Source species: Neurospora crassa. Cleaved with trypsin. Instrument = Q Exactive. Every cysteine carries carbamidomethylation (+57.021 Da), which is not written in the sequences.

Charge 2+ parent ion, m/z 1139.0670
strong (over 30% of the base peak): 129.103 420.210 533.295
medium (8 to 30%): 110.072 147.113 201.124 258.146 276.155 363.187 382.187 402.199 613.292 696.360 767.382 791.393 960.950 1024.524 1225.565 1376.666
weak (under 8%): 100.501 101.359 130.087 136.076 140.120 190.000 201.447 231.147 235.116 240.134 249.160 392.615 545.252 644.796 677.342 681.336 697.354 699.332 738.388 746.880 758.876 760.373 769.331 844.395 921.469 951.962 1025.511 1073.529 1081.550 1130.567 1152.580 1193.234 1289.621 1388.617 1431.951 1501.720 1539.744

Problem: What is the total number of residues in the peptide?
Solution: Number of residues: 20.

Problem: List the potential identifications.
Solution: DIKPFHYSHQGSLAYIGSEK 99%

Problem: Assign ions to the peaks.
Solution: 147.11 y1, 276.16 y2, 363.19 y3, 420.21 y4, 533.30 y5, 696.36 y6, 767.38 y7, 1024.52 y10, 1152.58 y11, 1376.67 y13, 1539.74 y14, 960.95 y17++, 1081.55 y19++, 738.39 b6, 699.33 b12++, 791.39 b14++, 129.10 y1-H2O, 130.09 y1-NH3, 258.15 y2-H2O, 402.20 y4-H2O, 951.96 y17-H2O++, 746.88 b13-H2O++, 201.12 a2, 1130.57 precursor-NH3++, 382.19 int(PFH), 545.25 int(PFHY), 110.07 immonium H, 136.08 immonium Y